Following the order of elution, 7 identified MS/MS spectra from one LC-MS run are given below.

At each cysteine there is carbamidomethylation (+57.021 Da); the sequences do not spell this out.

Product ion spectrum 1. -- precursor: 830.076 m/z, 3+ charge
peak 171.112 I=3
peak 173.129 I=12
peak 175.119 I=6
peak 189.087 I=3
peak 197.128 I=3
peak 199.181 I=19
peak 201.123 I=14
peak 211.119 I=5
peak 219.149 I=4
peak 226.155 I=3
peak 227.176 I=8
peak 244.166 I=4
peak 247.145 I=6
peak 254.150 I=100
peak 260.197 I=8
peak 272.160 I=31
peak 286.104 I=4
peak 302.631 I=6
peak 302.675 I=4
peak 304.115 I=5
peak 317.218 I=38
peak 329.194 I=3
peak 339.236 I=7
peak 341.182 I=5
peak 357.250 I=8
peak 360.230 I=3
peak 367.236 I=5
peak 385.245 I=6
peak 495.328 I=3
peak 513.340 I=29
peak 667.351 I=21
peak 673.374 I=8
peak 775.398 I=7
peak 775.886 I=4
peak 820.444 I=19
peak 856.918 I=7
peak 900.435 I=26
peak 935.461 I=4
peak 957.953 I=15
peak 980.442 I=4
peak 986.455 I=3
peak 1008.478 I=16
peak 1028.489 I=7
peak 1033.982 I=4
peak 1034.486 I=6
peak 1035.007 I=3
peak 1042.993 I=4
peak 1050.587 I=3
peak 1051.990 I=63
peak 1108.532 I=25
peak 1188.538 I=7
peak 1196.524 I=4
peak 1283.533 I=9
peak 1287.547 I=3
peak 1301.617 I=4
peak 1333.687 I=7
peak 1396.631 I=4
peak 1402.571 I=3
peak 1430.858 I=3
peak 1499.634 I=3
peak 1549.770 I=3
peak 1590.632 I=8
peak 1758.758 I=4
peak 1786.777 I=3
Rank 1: ASIISTDSYTDERLDFCPVGLK selected as M+1
Estimated probability: 99%
Chemical formula: C108H171N27O38S | Bonds covered: 14 of 21 | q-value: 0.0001 | Organism: Echinococcus multilocularis
Ions assigned: 254.15 b3-H2O+; 1051.99 y18++; 317.22 y3+; 272.16 b3+; 513.34 y5+; 900.44 y15++; 1108.53 y19++; 667.35 y11++; 199.18 int(II-CO); 820.44 y7+; 1008.48 y17++; 957.95 y16++; 201.12 int(SI); 173.13 int(SI-CO); 227.18 int(II); 673.37 y6+; 357.25 a4+; 260.20 y2+; 1333.69 y11+; 856.92 y14++; 385.25 b4+; 367.24 b4-H2O+; 304.12 int(STD); 244.17 a3+; 1042.99 y18-H2O++; 935.46 y8+; 286.10 int(STD-H2O); 1549.77 y13+; 171.11 int(GL); 197.13 int(PV); 189.09 int(ST)

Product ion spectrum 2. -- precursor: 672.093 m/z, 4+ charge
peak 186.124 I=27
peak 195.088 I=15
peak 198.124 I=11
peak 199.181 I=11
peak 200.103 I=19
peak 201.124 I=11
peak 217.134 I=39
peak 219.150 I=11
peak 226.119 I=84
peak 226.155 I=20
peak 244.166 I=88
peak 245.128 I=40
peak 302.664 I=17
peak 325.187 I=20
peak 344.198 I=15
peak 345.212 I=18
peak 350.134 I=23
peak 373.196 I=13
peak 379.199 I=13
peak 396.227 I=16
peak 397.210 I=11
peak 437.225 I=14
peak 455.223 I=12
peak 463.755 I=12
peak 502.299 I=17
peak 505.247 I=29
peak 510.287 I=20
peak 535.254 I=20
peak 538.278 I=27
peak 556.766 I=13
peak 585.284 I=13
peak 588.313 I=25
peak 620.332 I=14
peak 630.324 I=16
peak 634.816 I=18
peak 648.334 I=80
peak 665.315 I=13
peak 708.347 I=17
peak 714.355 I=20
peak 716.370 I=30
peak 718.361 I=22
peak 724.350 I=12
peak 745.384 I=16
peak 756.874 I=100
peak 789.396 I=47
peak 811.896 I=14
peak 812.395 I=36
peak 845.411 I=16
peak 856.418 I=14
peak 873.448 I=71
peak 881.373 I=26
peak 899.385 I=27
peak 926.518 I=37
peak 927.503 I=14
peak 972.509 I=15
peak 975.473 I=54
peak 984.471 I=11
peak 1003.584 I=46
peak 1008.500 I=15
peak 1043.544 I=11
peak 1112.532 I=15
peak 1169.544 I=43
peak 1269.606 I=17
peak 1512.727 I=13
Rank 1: GKFSDLPQVAQPFVGHWANVCTPK selected as M+2
Estimated probability: 99%
Chemical formula: C123H183N33O33S | Bonds covered: 19 of 23 | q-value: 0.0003 | Organism: Echinococcus multilocularis
Ions assigned: 756.87 y13++; 244.17 y2+; 226.12 int(PQ); 648.33 b6+; 873.45 b8+; 975.47 y8+; 789.40 y7+; 1169.54 y10+; 245.13 int(PF); 217.13 int(PF-CO); 812.40 y14-NH3++; 505.25 y4+; 538.28 int(PFVGH); 186.12 b2+; 350.13 int(FSD); 718.36 y6+; 325.19 int(PQV); 226.16 y2-H2O+; 535.25 b5+; 200.10 int(AQ); 345.21 y3+; 634.82 y11++; 708.35 y12++; 302.66 y5++; 396.23 int(PQVA); 630.32 b6-H2O+; 745.38 b7+; 972.51 b9+; 1112.53 y9+; 195.09 int(GH); 344.20 int(PFV); 437.23 b8++; 856.42 y15++; 811.90 y14-H2O++; 556.77 y9++; 373.20 b7++; 1512.73 y13+; 585.28 y10++; 1043.54 b10+; 198.12 int(PQ-CO)

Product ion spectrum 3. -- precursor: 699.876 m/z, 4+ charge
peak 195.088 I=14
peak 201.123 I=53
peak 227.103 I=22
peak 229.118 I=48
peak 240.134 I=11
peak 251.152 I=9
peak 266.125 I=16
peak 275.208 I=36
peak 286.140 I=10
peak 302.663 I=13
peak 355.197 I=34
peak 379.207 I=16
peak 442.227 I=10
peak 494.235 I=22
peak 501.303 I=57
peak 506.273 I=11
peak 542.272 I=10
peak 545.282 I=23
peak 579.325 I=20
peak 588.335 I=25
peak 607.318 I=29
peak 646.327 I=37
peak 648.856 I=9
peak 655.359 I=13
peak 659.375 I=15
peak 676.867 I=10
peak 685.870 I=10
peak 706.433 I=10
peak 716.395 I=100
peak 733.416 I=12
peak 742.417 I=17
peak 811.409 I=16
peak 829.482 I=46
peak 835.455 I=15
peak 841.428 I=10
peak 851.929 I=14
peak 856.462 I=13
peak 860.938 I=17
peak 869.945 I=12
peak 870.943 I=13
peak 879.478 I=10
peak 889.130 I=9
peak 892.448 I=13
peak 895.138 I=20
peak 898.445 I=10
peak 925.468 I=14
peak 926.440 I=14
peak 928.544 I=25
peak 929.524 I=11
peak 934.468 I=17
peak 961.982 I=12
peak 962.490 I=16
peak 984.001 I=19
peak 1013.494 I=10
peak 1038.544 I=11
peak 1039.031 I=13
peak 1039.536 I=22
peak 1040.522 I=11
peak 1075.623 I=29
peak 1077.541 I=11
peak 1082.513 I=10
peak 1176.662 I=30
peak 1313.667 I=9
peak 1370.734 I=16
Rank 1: IDLGAHIDGFSSVIGHTFVIGASPEKK selected as M+1
Estimated probability: 99%
Chemical formula: C127H199N33O38 | Bonds covered: 17 of 26 | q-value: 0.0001 | Organism: Echinococcus multilocularis
Ions assigned: 716.40 y7+; 501.30 y4+; 201.12 a2+; 229.12 b2+; 829.48 y8+; 275.21 y2+; 355.20 int(PEK); 1176.66 y11+; 607.32 b6+; 1075.62 y10+; 588.34 y5+; 928.54 y9+; 227.10 int(PE); 1039.54 b10+; 579.33 a6+; 984.00 b19++; 934.47 b18++; 742.42 y14++; 860.94 b17++; 379.21 int(LGAH); 1370.73 y13+; 266.13 int(GAH); 835.46 y16++; 659.38 y6+; 195.09 int(GH); 851.93 b17-H2O++; 925.47 b18-H2O++; 892.45 b9+; 856.46 y25+++; 733.42 y14-H2O++; 1038.54 y20++; 286.14 int(DLG); 685.87 y13++; 442.23 int(SPEK); 676.87 y13-H2O++; 251.15 y4++; 648.86 y12-NH3++

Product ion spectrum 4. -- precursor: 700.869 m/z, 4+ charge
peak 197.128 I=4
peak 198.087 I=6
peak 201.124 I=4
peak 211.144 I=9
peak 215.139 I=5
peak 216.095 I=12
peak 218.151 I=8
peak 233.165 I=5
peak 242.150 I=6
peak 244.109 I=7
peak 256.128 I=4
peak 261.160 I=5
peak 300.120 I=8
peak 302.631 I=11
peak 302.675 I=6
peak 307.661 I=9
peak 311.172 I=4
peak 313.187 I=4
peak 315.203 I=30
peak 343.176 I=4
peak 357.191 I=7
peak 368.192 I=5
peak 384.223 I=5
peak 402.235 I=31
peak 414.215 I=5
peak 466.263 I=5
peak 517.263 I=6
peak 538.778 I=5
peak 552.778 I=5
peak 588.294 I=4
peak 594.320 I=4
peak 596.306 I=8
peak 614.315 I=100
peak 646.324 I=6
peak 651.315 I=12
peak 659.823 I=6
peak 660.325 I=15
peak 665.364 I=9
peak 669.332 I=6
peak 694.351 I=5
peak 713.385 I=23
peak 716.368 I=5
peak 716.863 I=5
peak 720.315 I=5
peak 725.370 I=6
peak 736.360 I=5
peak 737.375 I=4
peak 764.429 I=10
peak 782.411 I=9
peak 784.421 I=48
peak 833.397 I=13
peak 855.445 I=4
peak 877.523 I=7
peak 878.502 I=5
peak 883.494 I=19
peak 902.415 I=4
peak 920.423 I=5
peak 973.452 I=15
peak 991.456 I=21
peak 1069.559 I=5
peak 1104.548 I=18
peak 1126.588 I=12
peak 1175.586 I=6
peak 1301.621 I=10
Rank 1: SAYFNHLSAIAGSVAALGWVAVPDSPAK selected as M+1
Estimated probability: 99%
Chemical formula: C129H195N33O37 | Bonds covered: 17 of 27 | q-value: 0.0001 | Organism: Echinococcus multilocularis
Ions assigned: 614.32 y6+; 784.42 y8+; 402.24 y4+; 315.20 y3+; 713.39 y7+; 991.46 b9+; 883.49 y9+; 1104.55 b10+; 660.33 b13++; 973.45 b9-H2O+; 833.40 b7+; 651.32 b13-H2O++; 1126.59 y11+; 1301.62 b13-H2O+; 307.66 y6++; 300.12 int(PDS); 218.15 y2+; 596.31 y6-H2O+; 244.11 int(GW); 357.19 y7++; 1175.59 b11+; 517.26 y5+; 242.15 int(IAG); 1069.56 y10+; 414.22 int(GWVA); 920.42 b8+; 720.32 b6+; 384.22 y4-H2O+; 552.78 b10++; 197.13 int(VP); 902.42 b8-H2O+; 588.29 b11++; 256.13 int(SPA); 343.18 int(GWV); 313.19 int(AIAG); 201.12 y2-NH3+

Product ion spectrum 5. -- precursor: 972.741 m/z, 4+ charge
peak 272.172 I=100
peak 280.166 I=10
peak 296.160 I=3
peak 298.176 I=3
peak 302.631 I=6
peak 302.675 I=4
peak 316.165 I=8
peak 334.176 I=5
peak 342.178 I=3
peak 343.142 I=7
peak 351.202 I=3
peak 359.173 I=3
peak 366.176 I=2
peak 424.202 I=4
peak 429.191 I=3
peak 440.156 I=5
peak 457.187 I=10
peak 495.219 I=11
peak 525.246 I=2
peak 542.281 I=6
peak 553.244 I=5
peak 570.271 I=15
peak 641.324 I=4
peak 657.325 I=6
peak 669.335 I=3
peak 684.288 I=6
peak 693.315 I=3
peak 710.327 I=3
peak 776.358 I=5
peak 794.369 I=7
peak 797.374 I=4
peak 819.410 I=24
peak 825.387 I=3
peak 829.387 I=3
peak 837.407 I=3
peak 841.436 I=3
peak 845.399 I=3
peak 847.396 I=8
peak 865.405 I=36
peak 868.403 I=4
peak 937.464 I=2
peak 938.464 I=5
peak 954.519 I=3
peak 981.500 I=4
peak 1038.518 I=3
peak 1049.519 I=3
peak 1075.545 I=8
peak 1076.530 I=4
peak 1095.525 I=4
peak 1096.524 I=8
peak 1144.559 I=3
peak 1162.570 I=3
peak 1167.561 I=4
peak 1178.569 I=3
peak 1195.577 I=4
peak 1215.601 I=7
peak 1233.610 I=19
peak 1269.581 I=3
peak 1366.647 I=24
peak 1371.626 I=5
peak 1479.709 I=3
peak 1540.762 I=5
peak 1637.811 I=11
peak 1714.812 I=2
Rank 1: HVEEPTTAPISAPMNNLVSFLPPTFVDLALHCDPR selected as M+2
Estimated probability: 98%
Chemical formula: C174H269N45O52S2 | Bonds covered: 18 of 34 | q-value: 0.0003 | Organism: Echinococcus multilocularis
Ions assigned: 272.17 y2+; 865.41 b8+; 819.41 y14++; 1233.61 b12+; 570.27 int(PMNNL); 1637.81 y14+; 495.22 b4+; 457.19 int(PMNN); 280.17 int(PIS-H2O); 847.40 b8-H2O+; 316.17 int(VSF-H2O); 1096.52 y9+; 1075.55 b10+; 1215.60 b12-H2O+; 343.14 int(PMN); 794.37 b7+; 657.33 int(PPTFVD); 684.29 y5+; 1540.76 y13+; 776.36 b7-H2O+; 334.18 int(VSF); 868.40 y7+; 981.50 y8+; 797.37 y6+; 1195.58 y10+; 424.20 b8-H2O++; 1162.57 b11+; 845.40 b16++; 837.41 a8+; 693.32 b6+; 342.18 int(NNL); 669.34 int(PMNNLV); 1178.57 y10-NH3+; 296.16 int(PPT); 298.18 int(PIS); 1144.56 b11-H2O+; 366.18 b3+

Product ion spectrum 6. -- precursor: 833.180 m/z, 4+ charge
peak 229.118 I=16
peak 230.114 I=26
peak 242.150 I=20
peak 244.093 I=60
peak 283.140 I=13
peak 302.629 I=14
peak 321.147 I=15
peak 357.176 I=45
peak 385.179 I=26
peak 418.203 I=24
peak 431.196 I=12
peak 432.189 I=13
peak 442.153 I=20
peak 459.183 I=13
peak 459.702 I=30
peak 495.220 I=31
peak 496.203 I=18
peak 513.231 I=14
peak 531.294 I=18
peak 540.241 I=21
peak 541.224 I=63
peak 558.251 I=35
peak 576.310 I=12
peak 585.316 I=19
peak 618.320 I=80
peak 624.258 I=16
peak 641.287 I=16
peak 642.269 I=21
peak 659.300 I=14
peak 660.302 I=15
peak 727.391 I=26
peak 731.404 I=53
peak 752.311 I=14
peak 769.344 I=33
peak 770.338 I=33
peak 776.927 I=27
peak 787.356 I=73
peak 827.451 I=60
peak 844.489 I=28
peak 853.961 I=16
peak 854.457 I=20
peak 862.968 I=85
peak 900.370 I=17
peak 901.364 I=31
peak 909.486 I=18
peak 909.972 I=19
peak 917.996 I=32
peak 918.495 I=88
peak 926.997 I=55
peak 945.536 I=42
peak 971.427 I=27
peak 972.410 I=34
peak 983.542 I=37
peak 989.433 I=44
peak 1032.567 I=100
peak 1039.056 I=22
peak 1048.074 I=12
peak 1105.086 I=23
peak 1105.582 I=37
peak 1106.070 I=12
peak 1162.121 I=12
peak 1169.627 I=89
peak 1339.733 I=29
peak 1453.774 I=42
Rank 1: QTDNVTQM(ox)AIDQLQATVNGLHSTLLSLNER selected as M+3
Estimated probability: 85%
Chemical formula: C138H232N42O51S | Bonds covered: 21 of 29 | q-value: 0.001 | Organism: Echinococcus multilocularis
Ions assigned: 1032.57 y9+; 1169.63 y10+; 918.50 y17-H2O++ isotope; 862.97 y16++; 618.32 y5+; 787.36 b7+; 541.22 b5-NH3+; 244.09 int(DQ); 827.45 y15++; 927.00 y17++; 731.40 y6+; 357.18 int(IDQ); 1453.77 y13+; 945.54 y8+; 1105.58 y20++ isotope; 983.54 y18++; 558.25 b5+; 770.34 b7-NH3+; 769.34 b7-H2O+; 918.00 y17-H2O++; 1339.73 y12+; 844.49 y7+; 776.93 y14++; 727.39 y13++; 230.11 b2+; 418.20 y3+; 1105.09 y20++; 1039.06 y19-NH3++; 642.27 b6-NH3+; 540.24 b5-H2O+; 242.15 int(QL); 442.15 b4-NH3+; 854.46 y16-NH3++; 585.32 y10++; 531.29 y4+; 641.29 b6-H2O+; 853.96 y16-H2O++; 229.12 int(ID); 660.30 b6+ isotope; 659.30 b6+; 459.18 b4+; 576.31 y10-H2O++

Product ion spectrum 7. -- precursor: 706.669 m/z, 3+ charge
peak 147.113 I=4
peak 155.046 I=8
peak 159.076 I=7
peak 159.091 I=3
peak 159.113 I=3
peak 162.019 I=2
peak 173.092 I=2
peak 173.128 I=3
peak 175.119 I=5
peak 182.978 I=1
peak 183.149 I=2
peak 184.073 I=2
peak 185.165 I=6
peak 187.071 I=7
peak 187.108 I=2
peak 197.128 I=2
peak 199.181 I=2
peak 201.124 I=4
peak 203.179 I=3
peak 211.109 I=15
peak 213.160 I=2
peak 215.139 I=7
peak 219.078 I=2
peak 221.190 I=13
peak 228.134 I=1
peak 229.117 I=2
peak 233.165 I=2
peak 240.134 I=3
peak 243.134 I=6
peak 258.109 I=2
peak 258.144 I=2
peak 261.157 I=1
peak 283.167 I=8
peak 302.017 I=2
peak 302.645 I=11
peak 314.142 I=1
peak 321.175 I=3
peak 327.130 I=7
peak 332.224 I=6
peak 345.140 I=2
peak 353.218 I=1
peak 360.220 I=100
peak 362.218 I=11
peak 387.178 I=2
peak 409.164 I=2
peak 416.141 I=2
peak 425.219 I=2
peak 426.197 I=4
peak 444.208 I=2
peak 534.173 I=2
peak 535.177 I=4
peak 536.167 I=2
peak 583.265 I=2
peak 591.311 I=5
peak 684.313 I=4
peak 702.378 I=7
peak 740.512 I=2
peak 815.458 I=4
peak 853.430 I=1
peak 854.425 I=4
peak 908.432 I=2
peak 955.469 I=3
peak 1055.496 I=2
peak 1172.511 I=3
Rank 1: DAASVIVSAMGCTGLTFDSSK selected as M+1
Estimated probability: 99%
Chemical formula: C88H145N23O33S2 | Bonds covered: 11 of 20 | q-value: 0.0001 | Organism: Echinococcus multilocularis
Ions assigned: 159.08 a2+; 327.13 b4-H2O+; 187.07 b2+; 684.31 y6+; 147.11 y1+; 426.20 b5-H2O+; 854.43 y8+; 1172.51 y11+; 321.18 y3+; 955.47 y9+; 258.11 b3+; 583.27 y5+; 444.21 b5+; 345.14 b4+

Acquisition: The specimen is from Echinococcus multilocularis. Conditions of this sample: material: metacestode vesicle tissue; method: nanoLC C18, Q Exactive, data-dependent label-free. The digesting enzyme was trypsin. Peptides were fragmented with HCD.